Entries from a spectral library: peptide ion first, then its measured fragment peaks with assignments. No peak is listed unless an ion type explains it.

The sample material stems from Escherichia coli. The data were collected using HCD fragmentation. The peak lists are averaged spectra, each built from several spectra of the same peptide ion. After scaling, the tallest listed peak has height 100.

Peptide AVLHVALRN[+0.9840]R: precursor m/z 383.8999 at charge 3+
	86.097 | 100% (imm L/I)
	110.072 | 49% (imm H)
	112.087 | 6% (imm R-NH3)
	143.118 | 88% (a2)
	157.133 | 12% (int AL-CO)
	171.113 | 30% (b2)
	175.119 | 48% (y1)
	185.128 | 5% (int AL)
	209.140 | 9% (int HV-CO)
	223.155 | 10% (int LH-CO)
	237.135 | 10% (int HV)
	251.150 | 29% (int LH)
	272.135 | 6% (y2-H2O)
	289.503 | 37% (y7³⁺)
	290.145 | 18% (y2)
	315.688 | 8% (y5²⁺)
	327.200 | 18% (y8³⁺)
	360.221 | 5% (y9³⁺)
	365.222 | 37% (y6²⁺)
	425.241 | 14% (y7-NH3²⁺)
	433.751 | 58% (y7²⁺)
	490.293 | 80% (y8²⁺)
	539.827 | 8% (y9²⁺)
	613.342 | 7% (y5-NH3)
	630.368 | 4% (y5)
	712.411 | 7% (y6-NH3)
Conf.: 0.99

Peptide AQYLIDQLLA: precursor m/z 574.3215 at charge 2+
	84.045 | 6% (imm Q-NH3)
	86.097 | 100% (imm L/I)
	101.072 | 4% (imm Q)
	136.076 | 7% (imm Y)
	183.077 | 4% (b2-NH3)
	200.104 | 14% (b2)
	203.139 | 9% (y2)
	216.098 | 2% (int DQ-CO)
	242.150 | 2% (int QL)
	244.093 | 11% (int DQ)
	277.155 | 3% (int YL)
	363.167 | 10% (b3)
	364.165 | 3% (b3+i)
	448.256 | 3% (a4)
	476.251 | 7% (b4)
	589.337 | 5% (b5)
	704.359 | 2% (b6)
	815.395 | 2% (b7-NH3)
	832.424 | 4% (b7)
Conf.: 0.99

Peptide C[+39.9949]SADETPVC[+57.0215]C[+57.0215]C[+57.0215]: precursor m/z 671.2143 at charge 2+
	102.055 | 16% (imm E)
	133.043 | 48% (imm C(cam))
	179.049 | 100% (y1)
	284.069 | 52% (b3-H2O)
	302.078 | 36% (b3)
	321.068 | 83% (y2-H2O)
	328.114 | 20% (int DET-H2O)
	339.079 | 79% (y2)
	346.122 | 19% (int DET)
	357.159 | 59% (int PVC[+57.0215])
	417.108 | 63% (b4)
	481.100 | 15% (y3-H2O)
	499.110 | 92% (y3)
	546.149 | 16% (b5)
	629.188 | 26% (b6-H2O)
	647.197 | 26% (b6)
	695.229 | 91% (y5)
	796.277 | 22% (y6)
Conf.: 0.99

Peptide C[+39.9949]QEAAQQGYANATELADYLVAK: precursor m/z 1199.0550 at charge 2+
	200.103 | 6% (int AQ)
	200.139 | 3% (y2-H2O)
	218.150 | 18% (y2)
	271.140 | 4% (int AAQ)
	272.070 | 23% (b2)
	314.145 | 4% (int QQG)
	317.218 | 15% (y3)
	328.161 | 5% (int AQQ)
	373.118 | 3% (a3)
	384.086 | 4% (b3-NH3)
	401.113 | 54% (b3)
	430.302 | 12% (y4)
	454.139 | 7% (b4-H2O)
	455.124 | 7% (b4-NH3)
	472.150 | 100% (b4)
	525.176 | 3% (b5-H2O)
	543.187 | 52% (b5)
	593.366 | 15% (y5)
	671.243 | 7% (b6)
	708.394 | 14% (y6)
	779.431 | 15% (y7)
	781.294 | 3% (b7-H2O)
	782.283 | 3% (b7-NH3)
	799.303 | 16% (b7)
	839.294 | 5% (b8-NH3)
	856.325 | 35% (b8)
	892.517 | 13% (y8)
	918.960 | 5% (y17-H2O²⁺)
	1021.559 | 9% (y9)
	1122.604 | 18% (y10)
	1193.640 | 16% (y11)
	1275.500 | 8% (b12)
	1290.664 | 3% (y12-NH3)
	1307.685 | 25% (y12)
	1361.701 | 4% (y13-NH3)
	1378.723 | 32% (y13)
	1541.787 | 11% (y14)
	1581.786 | 4% (y15-NH3)
	1598.809 | 39% (y15)
	1709.843 | 12% (y16-NH3)
	1726.867 | 13% (y16)
	1837.903 | 5% (y17-NH3)
	1854.926 | 4% (y17)
Conf.: 0.99

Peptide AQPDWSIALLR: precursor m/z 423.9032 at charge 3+
	159.092 | 26% (imm W)
	175.120 | 38% (y1)
	183.077 | 27% (b2-NH3)
	185.093 | 14% (int PD-CO)
	200.104 | 36% (b2)
	213.088 | 35% (int PD)
	271.177 | 14% (y2-NH3)
	288.204 | 24% (y2)
	399.168 | 13% (int PDW)
	401.289 | 33% (y3)
	472.326 | 100% (y4)
	486.201 | 12% (int PDWS)
	585.411 | 23% (y5)
	672.442 | 18% (y6)
	858.522 | 15% (y7)
	973.550 | 14% (y8)
Conf.: 0.99